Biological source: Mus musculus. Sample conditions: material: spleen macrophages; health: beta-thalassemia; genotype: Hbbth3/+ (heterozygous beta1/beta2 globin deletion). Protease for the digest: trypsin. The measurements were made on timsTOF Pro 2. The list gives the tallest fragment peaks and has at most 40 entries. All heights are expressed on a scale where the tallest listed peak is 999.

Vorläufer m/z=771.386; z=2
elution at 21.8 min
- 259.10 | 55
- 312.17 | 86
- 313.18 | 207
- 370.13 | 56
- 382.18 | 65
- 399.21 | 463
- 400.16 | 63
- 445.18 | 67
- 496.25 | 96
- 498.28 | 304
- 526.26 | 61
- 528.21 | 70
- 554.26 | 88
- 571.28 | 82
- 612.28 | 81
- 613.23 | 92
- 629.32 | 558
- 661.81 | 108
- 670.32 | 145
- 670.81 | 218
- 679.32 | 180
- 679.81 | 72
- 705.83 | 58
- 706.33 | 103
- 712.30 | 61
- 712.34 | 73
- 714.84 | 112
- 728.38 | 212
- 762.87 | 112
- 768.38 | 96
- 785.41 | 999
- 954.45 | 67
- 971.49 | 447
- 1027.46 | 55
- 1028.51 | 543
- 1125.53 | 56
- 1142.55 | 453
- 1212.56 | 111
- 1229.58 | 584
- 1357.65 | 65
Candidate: LAQSNGWGVMVSHR
Reliability: 0.99
PTMs: none | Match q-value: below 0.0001 | Order not shown by the fragments: H13-R14
Peak annotations: y7 785.41; y11 1229.58; y5 629.32; y9 1028.51; y3 399.21; y10 1142.55; y8 971.49; y4 498.28; y12-NH3(2+) 670.81; y6 728.38; b3 313.18; y12(2+) 679.32; y12-H2O(2+) 670.32; p-NH3(2+) 762.87; y13(2+) 714.84; y13-NH3(2+) 706.33; y7-NH3 768.38; b5-H2O 496.25; b6-NH3 554.26; y2 312.17; b6 571.28; SNGW internal 445.18; y8-NH3 954.45; y3-NH3 382.18; y12 1357.65; y13-H2O(2+) 705.83; b10-NH3 1027.46